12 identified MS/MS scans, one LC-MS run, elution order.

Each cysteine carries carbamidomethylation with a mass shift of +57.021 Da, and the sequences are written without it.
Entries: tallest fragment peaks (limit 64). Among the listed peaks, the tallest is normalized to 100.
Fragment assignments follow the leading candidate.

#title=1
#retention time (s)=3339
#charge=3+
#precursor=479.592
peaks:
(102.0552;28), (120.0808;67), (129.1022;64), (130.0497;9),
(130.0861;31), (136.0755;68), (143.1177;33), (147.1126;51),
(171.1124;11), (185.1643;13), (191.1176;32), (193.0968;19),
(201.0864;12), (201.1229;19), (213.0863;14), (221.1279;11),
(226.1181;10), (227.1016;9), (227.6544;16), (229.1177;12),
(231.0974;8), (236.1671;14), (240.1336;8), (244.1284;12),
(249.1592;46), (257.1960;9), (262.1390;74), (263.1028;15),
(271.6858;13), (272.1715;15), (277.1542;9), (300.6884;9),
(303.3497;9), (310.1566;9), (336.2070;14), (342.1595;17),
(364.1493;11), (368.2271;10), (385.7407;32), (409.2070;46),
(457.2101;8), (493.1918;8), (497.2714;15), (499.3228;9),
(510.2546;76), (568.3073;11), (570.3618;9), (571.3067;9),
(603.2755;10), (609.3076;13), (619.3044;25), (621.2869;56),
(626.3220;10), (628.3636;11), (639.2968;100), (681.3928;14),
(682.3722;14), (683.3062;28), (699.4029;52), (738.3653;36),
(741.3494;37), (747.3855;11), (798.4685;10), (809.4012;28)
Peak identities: [(147.1126, "y1 +K"), (262.1390, "y2 +D"), (409.2070, "y3 +F"), (510.2546, "y4 +T"), (639.2968, "y5 +E"), (738.3653, "y6 +V"), (809.4012, "y7 +A"), (257.1960, "b2 +KK"), (129.1022, "b2²⁺"), (499.3228, "b4 +EI"), (628.3636, "b5 +E"), (699.4029, "b6 +A"), (798.4685, "b7 +V"), (130.0861, "y1-NH3"), (244.1284, "y2-H2O"), (621.2869, "y5-H2O"), (368.2271, "b3-H2O"), (681.3928, "b6-H2O"), (682.3722, "b6-NH3"), (143.1177, "internal AV-CO"), (171.1124, "internal AV"), (201.0864, "internal EA"), (201.1229, "internal VE-CO"), (213.0863, "internal ET-H2O"), (229.1177, "internal VE"), (231.0974, "internal ET"), (263.1028, "internal FD"), (364.1493, "internal TFD"), (493.1918, "internal ETFD"), (102.0552, "E immonium"), (120.0808, "F immonium")]
Candidate: KKEIEAVETFDK
How sure: 0.99
Modifications: none
Calculated monoisotopic mass: 1435.7559 Da
Intensity explained: 62%
Bonds covered: 9 of 11
Residues whose order the peaks leave open: E3-I4

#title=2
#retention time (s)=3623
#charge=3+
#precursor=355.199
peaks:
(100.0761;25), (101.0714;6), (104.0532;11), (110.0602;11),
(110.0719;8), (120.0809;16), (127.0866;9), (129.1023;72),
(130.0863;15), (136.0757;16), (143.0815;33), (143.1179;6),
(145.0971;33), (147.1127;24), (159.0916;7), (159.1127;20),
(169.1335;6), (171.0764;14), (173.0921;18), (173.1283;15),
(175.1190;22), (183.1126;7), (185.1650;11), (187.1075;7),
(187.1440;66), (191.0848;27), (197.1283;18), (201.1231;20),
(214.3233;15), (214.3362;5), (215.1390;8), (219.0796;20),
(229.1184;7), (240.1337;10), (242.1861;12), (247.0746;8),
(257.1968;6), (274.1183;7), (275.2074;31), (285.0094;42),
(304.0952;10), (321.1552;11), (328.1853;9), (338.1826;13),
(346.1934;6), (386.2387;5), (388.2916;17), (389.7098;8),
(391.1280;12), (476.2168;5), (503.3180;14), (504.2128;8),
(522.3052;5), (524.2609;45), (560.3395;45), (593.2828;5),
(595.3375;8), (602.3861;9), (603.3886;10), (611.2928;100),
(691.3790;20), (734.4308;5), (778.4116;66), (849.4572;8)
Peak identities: [(147.1127, "y1 +K"), (275.2074, "y2 +K"), (388.2916, "y3 +L"), (503.3180, "y4 +D"), (560.3395, "y5 +G"), (691.3790, "y6 +M"), (346.1934, "y6²⁺"), (778.4116, "y7 +S"), (389.7098, "y7²⁺"), (173.0921, "b2 +AT"), (129.1023, "y1-H2O"), (130.0863, "y1-NH3"), (257.1968, "y2-H2O"), (145.0971, "a2"), (304.0952, "internal MGD"), (391.1280, "internal SMGD"), (104.0532, "M immonium")]
Candidate: ATISMGDLKK
How sure: 0.99
Modifications: none
Calculated monoisotopic mass: 1062.5743 Da
Intensity explained: 35%
Bonds covered: 8 of 9
Residues whose order the peaks leave open: A1-T2

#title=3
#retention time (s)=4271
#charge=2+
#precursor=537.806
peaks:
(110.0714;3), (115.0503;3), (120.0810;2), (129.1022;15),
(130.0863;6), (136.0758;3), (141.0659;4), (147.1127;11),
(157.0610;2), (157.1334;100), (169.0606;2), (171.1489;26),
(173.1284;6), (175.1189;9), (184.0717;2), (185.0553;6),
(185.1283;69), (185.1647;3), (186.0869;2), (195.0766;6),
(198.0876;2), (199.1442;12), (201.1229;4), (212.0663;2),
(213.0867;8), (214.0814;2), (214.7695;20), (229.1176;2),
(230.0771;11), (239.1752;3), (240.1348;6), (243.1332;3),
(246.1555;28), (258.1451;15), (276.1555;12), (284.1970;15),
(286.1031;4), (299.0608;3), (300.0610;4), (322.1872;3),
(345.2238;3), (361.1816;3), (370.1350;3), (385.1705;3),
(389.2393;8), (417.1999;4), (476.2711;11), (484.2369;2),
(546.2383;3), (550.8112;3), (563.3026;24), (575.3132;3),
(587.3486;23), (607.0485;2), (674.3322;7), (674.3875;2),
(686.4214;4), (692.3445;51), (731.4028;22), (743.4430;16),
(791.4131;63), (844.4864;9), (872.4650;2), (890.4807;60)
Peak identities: [(147.1127, "y1 +K"), (276.1555, "y2 +E"), (389.2393, "y3 +L"), (476.2711, "y4 +S"), (563.3026, "y5 +S"), (692.3445, "y6 +E"), (791.4131, "y7 +V"), (890.4807, "y8 +V"), (185.1283, "b2 +AI"), (284.1970, "b3 +V"), (129.1022, "y1-H2O"), (130.0863, "y1-NH3"), (258.1451, "y2-H2O"), (674.3322, "y6-H2O"), (872.4650, "y8-H2O"), (157.1334, "a2"), (171.1489, "internal VV-CO"), (173.1284, "internal SL-CO"), (199.1442, "internal VV"), (201.1229, "internal SL"), (229.1176, "internal VE"), (243.1332, "internal LE"), (417.1999, "internal ESSL")]
Candidate: AIVVESSLEK
How sure: 0.99
Modifications: none
Calculated monoisotopic mass: 1073.5968 Da
Intensity explained: 68%
Bonds covered: 8 of 9
Residues whose order the peaks leave open: A1-I2

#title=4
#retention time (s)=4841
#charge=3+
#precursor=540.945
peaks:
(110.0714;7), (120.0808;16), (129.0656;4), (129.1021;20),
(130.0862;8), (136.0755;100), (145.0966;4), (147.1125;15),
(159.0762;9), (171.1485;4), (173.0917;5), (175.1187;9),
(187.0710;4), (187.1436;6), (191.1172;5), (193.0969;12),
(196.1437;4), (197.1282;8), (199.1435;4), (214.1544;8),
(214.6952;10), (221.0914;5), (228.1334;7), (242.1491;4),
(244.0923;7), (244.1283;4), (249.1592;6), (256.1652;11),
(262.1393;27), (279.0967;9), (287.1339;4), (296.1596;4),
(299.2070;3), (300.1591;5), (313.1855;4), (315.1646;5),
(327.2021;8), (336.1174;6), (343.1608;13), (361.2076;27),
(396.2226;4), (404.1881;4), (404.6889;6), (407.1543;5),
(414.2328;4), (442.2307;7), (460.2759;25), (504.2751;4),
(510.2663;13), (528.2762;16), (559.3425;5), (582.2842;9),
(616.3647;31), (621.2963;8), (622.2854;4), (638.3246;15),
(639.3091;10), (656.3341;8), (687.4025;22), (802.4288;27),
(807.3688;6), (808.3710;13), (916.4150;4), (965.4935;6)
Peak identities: [(147.1125, "y1 +K"), (262.1393, "y2 +D"), (361.2076, "y3 +V"), (460.2759, "y4 +V"), (559.3425, "y5 +V"), (616.3647, "y6 +G"), (687.4025, "y7 +A"), (802.4288, "y8 +D"), (965.4935, "y9 +Y"), (242.1491, "b2 +QI"), (313.1855, "b3 +A"), (414.2328, "b4 +T"), (528.2762, "b5 +N"), (656.3341, "b7 +AG"), (129.1021, "y1-H2O"), (130.0862, "y1-NH3"), (244.1283, "y2-H2O"), (296.1596, "b3-NH3"), (396.2226, "b4-H2O"), (510.2663, "b5-H2O"), (582.2842, "b6-NH3"), (638.3246, "b7-H2O"), (639.3091, "b7-NH3"), (916.4150, "b9-H2O"), (214.1544, "a2"), (129.0656, "internal AG"), (145.0966, "internal AT-CO"), (159.0762, "internal DA-CO"), (171.1485, "internal VV-CO"), (173.0917, "internal AT"), (187.0710, "internal DA"), (193.0969, "internal GY-CO"), (199.1435, "internal VV"), (221.0914, "internal GY"), (228.1334, "internal AGV"), (244.0923, "internal DAG"), (256.1652, "internal GVV"), (279.0967, "internal YD"), (287.1339, "internal ATN"), (327.2021, "internal AGVV"), (336.1174, "internal GYD"), (343.1608, "internal DAGV"), (407.1543, "internal AGYD"), (136.0755, "Y immonium")]
Candidate: QIATNAGYDAGVVVDK
How sure: 0.99
Modifications: none
Calculated monoisotopic mass: 1619.8155 Da
Intensity explained: 80%
Bonds covered: 13 of 15
Residues whose order the peaks leave open: Q1-I2, A6-G7

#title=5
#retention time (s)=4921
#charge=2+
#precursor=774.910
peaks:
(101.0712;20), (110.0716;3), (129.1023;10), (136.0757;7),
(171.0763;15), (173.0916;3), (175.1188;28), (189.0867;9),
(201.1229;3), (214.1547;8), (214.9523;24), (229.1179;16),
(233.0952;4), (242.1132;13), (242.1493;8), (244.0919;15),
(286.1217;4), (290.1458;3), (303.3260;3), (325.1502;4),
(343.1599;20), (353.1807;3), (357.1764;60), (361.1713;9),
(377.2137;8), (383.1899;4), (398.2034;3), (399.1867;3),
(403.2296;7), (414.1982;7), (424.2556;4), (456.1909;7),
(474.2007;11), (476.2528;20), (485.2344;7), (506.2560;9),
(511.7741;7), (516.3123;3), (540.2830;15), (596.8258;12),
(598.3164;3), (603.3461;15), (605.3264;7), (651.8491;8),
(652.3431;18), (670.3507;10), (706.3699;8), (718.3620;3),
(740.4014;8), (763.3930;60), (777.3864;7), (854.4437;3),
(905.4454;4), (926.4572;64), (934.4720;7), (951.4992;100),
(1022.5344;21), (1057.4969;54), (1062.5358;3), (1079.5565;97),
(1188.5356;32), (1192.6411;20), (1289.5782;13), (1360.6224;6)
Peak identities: [(175.1188, "y1 +R"), (290.1458, "y2 +D"), (403.2296, "y3 +L"), (516.3123, "y4 +I"), (603.3461, "y5 +S"), (740.4014, "y6 +H"), (854.4437, "y7 +N"), (951.4992, "y8 +P"), (476.2528, "y8²⁺"), (1022.5344, "y9 +A"), (511.7741, "y9²⁺"), (1079.5565, "y10 +G"), (540.2830, "y10²⁺"), (1192.6411, "y11 +I"), (596.8258, "y11²⁺"), (718.3620, "y13²⁺ +DQ"), (229.1179, "b2 +LD"), (357.1764, "b3 +Q"), (598.3164, "b6 +IGA"), (934.4720, "y8-NH3"), (1062.5358, "y10-NH3"), (651.8491, "y12-H2O²⁺"), (652.3431, "y12-NH3²⁺"), (201.1229, "a2"), (214.1547, "internal QI-CO"), (242.1493, "internal QI"), (244.0919, "internal DQ"), (414.1982, "internal DQIG"), (101.0712, "Q immonium"), (110.0716, "H immonium")]
Candidate: LDQIGAPNHSILDR
How sure: 0.99
Modifications: none
Calculated monoisotopic mass: 1547.8056 Da
Intensity explained: 55%
Bonds covered: 13 of 13
Residues whose order the peaks leave open: none
Probable co-eluting peptide: STATMMYGTVETTR/2 at m/z 774.86, with b2 189.0867, b4 361.1713, y3 377.2137, y4 506.2560, y5 605.3264, y6 706.3699, y7 763.3930, y8 926.4572, y9 1057.4969, y10 1188.5356, y11 1289.5782, y12 1360.6224

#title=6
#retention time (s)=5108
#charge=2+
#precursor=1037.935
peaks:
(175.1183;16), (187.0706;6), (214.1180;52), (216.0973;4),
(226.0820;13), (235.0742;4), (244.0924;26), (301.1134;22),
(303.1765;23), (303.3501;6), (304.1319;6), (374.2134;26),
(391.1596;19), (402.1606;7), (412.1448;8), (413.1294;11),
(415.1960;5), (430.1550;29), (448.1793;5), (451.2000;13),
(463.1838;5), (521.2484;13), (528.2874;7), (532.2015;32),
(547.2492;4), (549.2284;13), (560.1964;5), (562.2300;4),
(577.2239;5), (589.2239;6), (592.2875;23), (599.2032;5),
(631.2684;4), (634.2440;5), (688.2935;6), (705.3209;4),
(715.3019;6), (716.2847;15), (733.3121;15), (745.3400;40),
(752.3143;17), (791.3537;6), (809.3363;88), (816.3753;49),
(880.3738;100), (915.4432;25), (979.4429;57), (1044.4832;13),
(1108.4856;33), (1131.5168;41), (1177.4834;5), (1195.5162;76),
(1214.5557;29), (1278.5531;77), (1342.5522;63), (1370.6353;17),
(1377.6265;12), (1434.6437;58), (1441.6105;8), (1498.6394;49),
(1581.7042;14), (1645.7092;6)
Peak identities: [(175.1183, "y1 +R"), (303.1765, "y3 +GA"), (374.2134, "y4 +A"), (521.2484, "y5 +M(ox)"), (592.2875, "y6 +A"), (752.3143, "y7 +C"), (809.3363, "y8 +G"), (880.3738, "y9 +A"), (979.4429, "y10 +V"), (1108.4856, "y11 +E"), (1342.5522, "y13 +M(ox)S"), (1441.6105, "y14 +V"), (1498.6394, "y15 +G"), (1645.7092, "y16 +F"), (187.0706, "b2 +GE"), (301.1134, "b3 +N"), (430.1550, "b4 +E"), (577.2239, "b5 +F"), (634.2440, "b6 +G"), (733.3121, "b7 +V"), (528.2874, "y6-CH4SO"), (745.3400, "y8-CH4SO"), (816.3753, "y9-CH4SO"), (915.4432, "y10-CH4SO"), (1044.4832, "y11-CH4SO"), (1131.5168, "y12-CH4SO"), (1278.5531, "y13-CH4SO"), (1377.6265, "y14-CH4SO"), (1434.6437, "y15-CH4SO"), (1581.7042, "y16-CH4SO"), (412.1448, "b4-H2O"), (413.1294, "b4-NH3"), (560.1964, "b5-NH3"), (715.3019, "b7-H2O"), (716.2847, "b7-NH3"), (1177.4834, "b11-H2O"), (402.1606, "a4"), (549.2284, "a5"), (705.3209, "a7"), (216.0973, "internal EN-CO"), (226.0820, "internal EN-H2O"), (235.0742, "internal M(ox)S"), (244.0924, "internal EN"), (304.1319, "internal GVM(ox)"), (391.1596, "internal NEF"), (448.1793, "internal NEFG"), (451.2000, "internal FGVM(ox)"), (463.1838, "internal VM(ox)SE")]
Candidate: GENEFGVM(ox)SEVAGCAM(ox)AGAR
How sure: 0.99
Modifications: oxidation on M8 and oxidation on M16
Calculated monoisotopic mass: 2073.8554 Da
Intensity explained: 82%
Bonds covered: 16 of 19
Residues whose order the peaks leave open: G1-E2, M8-S9, G18-A19

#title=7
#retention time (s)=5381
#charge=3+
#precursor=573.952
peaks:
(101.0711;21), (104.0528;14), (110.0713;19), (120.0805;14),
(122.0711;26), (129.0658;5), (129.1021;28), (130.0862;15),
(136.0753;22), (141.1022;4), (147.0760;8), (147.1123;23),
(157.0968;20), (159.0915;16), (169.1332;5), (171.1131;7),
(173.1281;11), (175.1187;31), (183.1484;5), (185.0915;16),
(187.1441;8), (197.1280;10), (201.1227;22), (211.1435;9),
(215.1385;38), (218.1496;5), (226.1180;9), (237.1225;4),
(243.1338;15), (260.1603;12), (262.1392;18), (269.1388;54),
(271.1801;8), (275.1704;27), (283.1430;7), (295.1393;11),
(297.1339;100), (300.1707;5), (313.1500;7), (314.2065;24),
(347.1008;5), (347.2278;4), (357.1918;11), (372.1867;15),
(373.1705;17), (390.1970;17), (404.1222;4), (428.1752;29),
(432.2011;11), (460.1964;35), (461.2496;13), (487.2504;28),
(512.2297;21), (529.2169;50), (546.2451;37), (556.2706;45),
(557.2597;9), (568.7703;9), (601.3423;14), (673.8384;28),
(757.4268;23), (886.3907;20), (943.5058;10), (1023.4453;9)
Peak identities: [(175.1187, "y1 +R"), (557.2597, "y5"), (886.3907, "y9"), (1023.4453, "y10 +H"), (512.2297, "y10²⁺"), (568.7703, "y11²⁺ +L"), (673.8384, "y13²⁺ +PL"), (243.1338, "b2 +EL"), (215.1385, "a2"), (101.0711, "Q immonium"), (104.0528, "M immonium"), (110.0713, "H immonium")]
Candidate: ELMPLLHGGSQMGGHR
How sure: 0.90
Modifications: none
Calculated monoisotopic mass: 1718.8345 Da
Intensity explained: 20%
Bonds covered: 7 of 15
Residues whose order the peaks leave open: E1-L2, P4-L5, G8-Q11, M12-H15

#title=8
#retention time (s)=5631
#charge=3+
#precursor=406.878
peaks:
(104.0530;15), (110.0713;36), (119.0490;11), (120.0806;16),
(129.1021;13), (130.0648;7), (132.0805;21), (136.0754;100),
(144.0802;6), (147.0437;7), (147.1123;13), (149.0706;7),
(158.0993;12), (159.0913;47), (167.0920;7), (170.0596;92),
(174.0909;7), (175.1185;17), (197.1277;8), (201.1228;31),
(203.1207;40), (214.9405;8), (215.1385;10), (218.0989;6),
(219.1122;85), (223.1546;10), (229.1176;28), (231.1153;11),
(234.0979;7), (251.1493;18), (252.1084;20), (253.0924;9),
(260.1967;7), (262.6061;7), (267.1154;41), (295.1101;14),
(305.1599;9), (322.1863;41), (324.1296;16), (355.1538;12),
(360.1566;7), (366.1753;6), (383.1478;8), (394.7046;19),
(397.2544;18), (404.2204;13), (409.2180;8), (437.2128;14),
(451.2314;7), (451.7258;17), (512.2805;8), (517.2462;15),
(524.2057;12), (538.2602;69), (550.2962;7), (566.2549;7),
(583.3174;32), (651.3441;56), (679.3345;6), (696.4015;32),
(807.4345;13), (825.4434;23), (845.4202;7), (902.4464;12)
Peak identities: [(147.1123, "y1 +K"), (260.1967, "y2 +L"), (397.2544, "y3 +H"), (512.2805, "y4 +D"), (583.3174, "y5 +A"), (696.4015, "y6 +I"), (825.4434, "y7 +E"), (295.1101, "b2 +YM"), (129.1021, "y1-H2O"), (807.4345, "y7-H2O"), (404.2204, "y7-H2O²⁺"), (267.1154, "a2"), (324.1296, "internal ADH"), (360.1566, "internal MVE"), (366.1753, "internal DHL"), (437.2128, "internal IADH"), (104.0530, "M immonium"), (110.0713, "H immonium"), (136.0754, "Y immonium")]
Candidate: YMVEIADHLK
How sure: 0.99
Modifications: none
Calculated monoisotopic mass: 1217.6114 Da
Intensity explained: 33%
Bonds covered: 8 of 9
Residues whose order the peaks leave open: Y1-M2

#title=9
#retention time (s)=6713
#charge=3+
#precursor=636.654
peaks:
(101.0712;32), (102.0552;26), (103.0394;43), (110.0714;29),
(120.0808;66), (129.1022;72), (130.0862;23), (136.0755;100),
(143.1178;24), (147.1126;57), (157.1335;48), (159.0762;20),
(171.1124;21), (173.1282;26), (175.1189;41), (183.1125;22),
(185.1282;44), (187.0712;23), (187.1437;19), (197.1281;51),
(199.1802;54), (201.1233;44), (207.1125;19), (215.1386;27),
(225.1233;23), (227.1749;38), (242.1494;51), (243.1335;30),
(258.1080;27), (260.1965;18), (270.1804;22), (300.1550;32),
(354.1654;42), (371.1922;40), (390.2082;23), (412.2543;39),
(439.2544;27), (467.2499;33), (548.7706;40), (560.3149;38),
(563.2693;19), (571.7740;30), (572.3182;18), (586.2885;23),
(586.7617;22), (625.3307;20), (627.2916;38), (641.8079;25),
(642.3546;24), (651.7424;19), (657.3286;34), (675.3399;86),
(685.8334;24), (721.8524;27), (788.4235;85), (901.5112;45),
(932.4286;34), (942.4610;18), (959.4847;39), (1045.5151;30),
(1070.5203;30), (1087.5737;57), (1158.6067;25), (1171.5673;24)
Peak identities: [(147.1126, "y1 +K"), (657.3286, "y7"), (942.4610, "y10 +DAV"), (1070.5203, "y12 +GA"), (1171.5673, "y13 +T"), (586.2885, "y13²⁺"), (685.8334, "y15²⁺ +AQ"), (225.1233, "b2 +(pyro)-QI"), (354.1654, "b3 +E"), (467.2499, "b4 +I"), (129.1022, "y1-H2O"), (130.0862, "y1-NH3"), (641.8079, "y14-NH3²⁺"), (207.1125, "b2-H2O"), (197.1281, "a2"), (439.2544, "a4"), (258.1080, "internal ADA"), (101.0712, "Q immonium"), (102.0552, "E immonium"), (110.0714, "H immonium")]
Candidate: (pyro)-QIEIAAQTGADAVSHGATGK
How sure: 0.90
Modifications: cyclisation to pyroglutamate on the N-terminus
Calculated monoisotopic mass: 1906.9385 Da
Intensity explained: 29%
Bonds covered: 9 of 19
Residues whose order the peaks leave open: Q1-I2, A6-Q7, G9-A10, D11-V13, S14-G19

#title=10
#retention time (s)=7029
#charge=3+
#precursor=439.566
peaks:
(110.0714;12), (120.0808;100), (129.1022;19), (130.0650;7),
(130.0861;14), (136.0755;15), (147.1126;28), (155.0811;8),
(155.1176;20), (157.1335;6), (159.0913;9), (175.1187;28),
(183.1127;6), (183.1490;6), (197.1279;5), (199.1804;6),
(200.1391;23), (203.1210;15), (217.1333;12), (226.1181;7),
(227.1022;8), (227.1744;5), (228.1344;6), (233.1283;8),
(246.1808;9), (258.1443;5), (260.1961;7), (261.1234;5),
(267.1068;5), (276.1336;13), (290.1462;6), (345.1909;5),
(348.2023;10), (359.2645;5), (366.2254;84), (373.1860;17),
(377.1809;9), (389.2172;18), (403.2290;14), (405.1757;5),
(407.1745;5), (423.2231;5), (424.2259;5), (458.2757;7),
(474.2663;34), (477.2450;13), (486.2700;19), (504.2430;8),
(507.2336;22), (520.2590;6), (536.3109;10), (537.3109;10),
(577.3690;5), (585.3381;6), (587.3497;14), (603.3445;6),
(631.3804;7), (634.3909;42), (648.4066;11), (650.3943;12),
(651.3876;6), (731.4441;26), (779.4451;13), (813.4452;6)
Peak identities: [(175.1187, "y1 +R"), (290.1462, "y2 +D"), (403.2290, "y3 +I"), (474.2663, "y4 +A"), (587.3497, "y5 +I"), (813.4452, "y7 +PE"), (405.1757, "b4"), (504.2430, "b5 +V"), (377.1809, "a4"), (136.0755, "Y immonium")]
Candidate: SGPYVPEIAIDR
How sure: 0.90
Modifications: none
Calculated monoisotopic mass: 1315.6772 Da
Intensity explained: 15%
Bonds covered: 7 of 11
Residues whose order the peaks leave open: S1-Y4, P6-E7

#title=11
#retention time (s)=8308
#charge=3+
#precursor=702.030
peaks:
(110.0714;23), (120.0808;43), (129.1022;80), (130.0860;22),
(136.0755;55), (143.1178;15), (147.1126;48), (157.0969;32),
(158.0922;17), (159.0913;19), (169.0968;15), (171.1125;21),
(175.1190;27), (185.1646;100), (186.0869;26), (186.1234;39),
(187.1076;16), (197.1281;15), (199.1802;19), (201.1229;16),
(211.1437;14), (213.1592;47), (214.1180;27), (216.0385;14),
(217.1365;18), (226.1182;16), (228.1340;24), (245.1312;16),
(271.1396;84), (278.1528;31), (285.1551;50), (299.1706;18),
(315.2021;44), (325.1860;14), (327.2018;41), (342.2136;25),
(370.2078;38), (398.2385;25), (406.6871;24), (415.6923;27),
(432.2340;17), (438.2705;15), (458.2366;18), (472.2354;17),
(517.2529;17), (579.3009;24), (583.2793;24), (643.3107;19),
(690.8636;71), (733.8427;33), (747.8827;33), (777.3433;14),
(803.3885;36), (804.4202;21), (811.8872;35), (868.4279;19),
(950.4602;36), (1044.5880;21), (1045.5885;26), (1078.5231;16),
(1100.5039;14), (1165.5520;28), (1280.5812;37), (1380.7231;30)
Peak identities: [(147.1126, "y1 +K"), (517.2529, "b4"), (415.6923, "b7²⁺ +PDT"), (472.2354, "b8²⁺ +I"), (643.3107, "b11²⁺ +VNE"), (129.1022, "y1-H2O"), (130.0860, "y1-NH3"), (406.6871, "b7-H2O²⁺"), (747.8827, "b13-NH3²⁺"), (804.4202, "b14-NH3²⁺"), (110.0714, "H immonium")]
Candidate: HEIHPDTIVNEILIDAM(ox)K
How sure: 0.90
Modifications: oxidation on M17
Calculated monoisotopic mass: 2103.0670 Da
Intensity explained: 18%
Bonds covered: 5 of 17
Residues whose order the peaks leave open: H1-H4, P5-T7, V9-E11, I12-M17

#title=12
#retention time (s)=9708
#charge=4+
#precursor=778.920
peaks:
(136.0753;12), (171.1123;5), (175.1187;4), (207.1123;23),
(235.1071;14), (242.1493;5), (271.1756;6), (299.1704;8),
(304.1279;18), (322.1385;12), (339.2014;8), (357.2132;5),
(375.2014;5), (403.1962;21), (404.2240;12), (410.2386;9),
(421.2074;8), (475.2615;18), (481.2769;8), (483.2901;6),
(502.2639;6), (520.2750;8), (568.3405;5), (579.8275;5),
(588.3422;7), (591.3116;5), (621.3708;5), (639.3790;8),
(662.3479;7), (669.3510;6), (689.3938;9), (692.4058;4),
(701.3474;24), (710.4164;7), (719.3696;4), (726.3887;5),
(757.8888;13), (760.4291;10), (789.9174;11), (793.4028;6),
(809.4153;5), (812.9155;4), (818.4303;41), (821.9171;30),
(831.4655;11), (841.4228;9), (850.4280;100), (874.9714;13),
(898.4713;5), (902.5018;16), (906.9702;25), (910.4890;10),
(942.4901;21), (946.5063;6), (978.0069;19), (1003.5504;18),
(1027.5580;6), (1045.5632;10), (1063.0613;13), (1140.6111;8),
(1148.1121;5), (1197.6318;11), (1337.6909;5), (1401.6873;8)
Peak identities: [(175.1187, "y1 +R"), (404.2240, "y4 +GTA"), (475.2615, "y5 +A"), (588.3422, "y6 +I"), (689.3938, "y7 +T"), (760.4291, "y8 +A"), (831.4655, "y9 +A"), (902.5018, "y10 +A"), (1003.5504, "y11 +T"), (1140.6111, "y12 +H"), (1197.6318, "y13 +G"), (1401.6873, "y15 +GM(ox)"), (701.3474, "y15²⁺"), (757.8888, "y16²⁺ +I"), (793.4028, "y17²⁺ +A"), (821.9171, "y18²⁺ +G"), (850.4280, "y19²⁺ +G"), (906.9702, "y20²⁺ +L"), (942.4901, "y21²⁺ +A"), (978.0069, "y22²⁺ +A"), (1063.0613, "y24²⁺ +GL"), (1148.1121, "y26²⁺ +GL"), (235.1071, "b2 +AY"), (322.1385, "b3 +S"), (421.2074, "b4 +V"), (520.2750, "b5 +V"), (591.3116, "b6 +A"), (662.3479, "b7 +A"), (719.3696, "b8 +G"), (818.4303, "b9 +V"), (1045.5632, "b12 +GLG"), (1337.6909, "y15-CH4SO"), (669.3510, "y15-CH4SO²⁺"), (789.9174, "y18-CH4SO²⁺"), (812.9155, "y18-H2O²⁺"), (841.4228, "y19-H2O²⁺"), (874.9714, "y20-CH4SO²⁺"), (910.4890, "y21-CH4SO²⁺"), (304.1279, "b3-H2O"), (403.1962, "b4-H2O"), (502.2639, "b5-H2O"), (1027.5580, "b12-H2O"), (207.1123, "a2"), (171.1123, "internal VA"), (242.1493, "internal VAA"), (299.1704, "internal VAAG"), (357.2132, "internal SVVA"), (136.0753, "Y immonium")]
Candidate: AYSVVAAGVGLGLAALGGAIGM(ox)GHTAAATIAGTAR
How sure: 0.99
Modifications: oxidation on M22
Calculated monoisotopic mass: 3111.6499 Da
Intensity explained: 88%
Bonds covered: 29 of 34
Residues whose order the peaks leave open: A1-Y2, G10-L11, G21-M22, G32-A34

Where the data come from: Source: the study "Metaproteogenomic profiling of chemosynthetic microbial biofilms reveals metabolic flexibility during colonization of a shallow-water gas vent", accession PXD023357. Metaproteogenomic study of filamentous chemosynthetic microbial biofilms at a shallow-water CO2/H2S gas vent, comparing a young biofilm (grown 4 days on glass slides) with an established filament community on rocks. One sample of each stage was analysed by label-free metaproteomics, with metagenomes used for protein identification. The digesting enzyme was trypsin.